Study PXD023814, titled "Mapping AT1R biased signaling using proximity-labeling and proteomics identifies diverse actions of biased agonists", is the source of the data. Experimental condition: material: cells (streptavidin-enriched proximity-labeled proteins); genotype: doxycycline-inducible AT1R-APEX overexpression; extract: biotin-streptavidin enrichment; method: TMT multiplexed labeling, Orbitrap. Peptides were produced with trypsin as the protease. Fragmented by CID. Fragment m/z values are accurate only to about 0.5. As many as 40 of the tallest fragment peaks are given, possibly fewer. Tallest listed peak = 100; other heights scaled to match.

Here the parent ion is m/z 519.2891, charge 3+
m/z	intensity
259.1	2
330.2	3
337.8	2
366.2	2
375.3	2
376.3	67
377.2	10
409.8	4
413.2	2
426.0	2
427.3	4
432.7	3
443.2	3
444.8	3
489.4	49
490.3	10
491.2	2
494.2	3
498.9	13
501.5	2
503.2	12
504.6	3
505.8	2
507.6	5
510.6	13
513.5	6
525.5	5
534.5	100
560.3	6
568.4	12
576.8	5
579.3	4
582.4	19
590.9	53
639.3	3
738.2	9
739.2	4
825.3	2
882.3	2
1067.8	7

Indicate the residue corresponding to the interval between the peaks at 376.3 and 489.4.
The match is leucine or isoleucine (L/I): gap 113.1, residue mass 113.1.

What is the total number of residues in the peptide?
It contains 12 residues.

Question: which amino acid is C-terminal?
Lysine [K].

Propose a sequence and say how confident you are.
1) HC(cam)ILDVSGNAIK(tmt) | 98%

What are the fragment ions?
376.3 -> y1, 377.2 -> y1 iso1, 409.8 -> y6++, 413.2 -> b7++, 432.7 -> b8-H2O++, 489.4 -> y2, 490.3 -> y2 iso1, 498.9 -> b9++, 513.5 -> precursor-H2O+++, 534.5 -> b10++, 560.3 -> y3, 590.9 -> b11++, 639.3 -> b5, 738.2 -> b6, 739.2 -> b6 iso1, 825.3 -> b7, 882.3 -> b8

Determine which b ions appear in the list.
b5, b6, b7, b8, b9, b10 and b11.

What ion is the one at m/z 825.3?
m/z 825.3 represents b7, namely the first 7 residues (HCILDVS), charge 1+.

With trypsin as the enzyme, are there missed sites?
None.

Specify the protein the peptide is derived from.
Disks large homolog 2 (DLG2, Q15700), residues 771 to 782; number of other genes with the same peptide: 2.